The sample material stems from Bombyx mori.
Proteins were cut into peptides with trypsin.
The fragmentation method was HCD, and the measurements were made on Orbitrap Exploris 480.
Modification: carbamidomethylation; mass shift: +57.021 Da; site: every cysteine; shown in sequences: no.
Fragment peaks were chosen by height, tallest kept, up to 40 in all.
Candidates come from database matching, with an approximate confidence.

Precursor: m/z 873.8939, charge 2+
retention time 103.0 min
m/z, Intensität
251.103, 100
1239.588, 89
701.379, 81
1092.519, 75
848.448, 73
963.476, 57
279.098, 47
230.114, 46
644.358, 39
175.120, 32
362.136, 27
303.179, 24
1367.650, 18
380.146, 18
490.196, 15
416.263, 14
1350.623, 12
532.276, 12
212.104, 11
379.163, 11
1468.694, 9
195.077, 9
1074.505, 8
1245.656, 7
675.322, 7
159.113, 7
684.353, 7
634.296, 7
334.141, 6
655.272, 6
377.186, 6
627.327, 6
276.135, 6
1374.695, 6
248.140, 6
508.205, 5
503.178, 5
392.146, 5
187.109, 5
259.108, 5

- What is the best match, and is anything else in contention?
  DYTQFEDFGPMLQR 99%

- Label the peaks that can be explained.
  251.103 = a2, 1239.588 = y10, 701.379 = y6, 1092.519 = y9, 848.448 = y7, 963.476 = y8, 279.098 = b2, 230.114 = int TQ, 644.358 = y5, 175.120 = y1, 362.136 = b3-H2O, 303.179 = y2, 1367.650 = y11, 380.146 = b3, 490.196 = b4-H2O, 416.263 = y3, 1350.623 = y11-NH3, 212.104 = int TQ-H2O, 1468.694 = y12, 1074.505 = y9-H2O, 675.322 = y11-H2O^2, 684.353 = y6-NH3, 655.272 = b5, 377.186 = int TQF, 627.327 = y5-NH3, 276.135 = int QF, 248.140 = int QF-CO, 508.205 = b4, 392.146 = int FED

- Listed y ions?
  y1, y2, y3, y5, y6, y7, y8, y9, y10, y11 and y12.

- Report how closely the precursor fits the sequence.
  Theory gives m/z 873.8932; the error is then +0.8 ppm.

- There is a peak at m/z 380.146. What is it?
  Peak at m/z 380.146, assigned b3: the first 3 residues (DYT), charge 1+.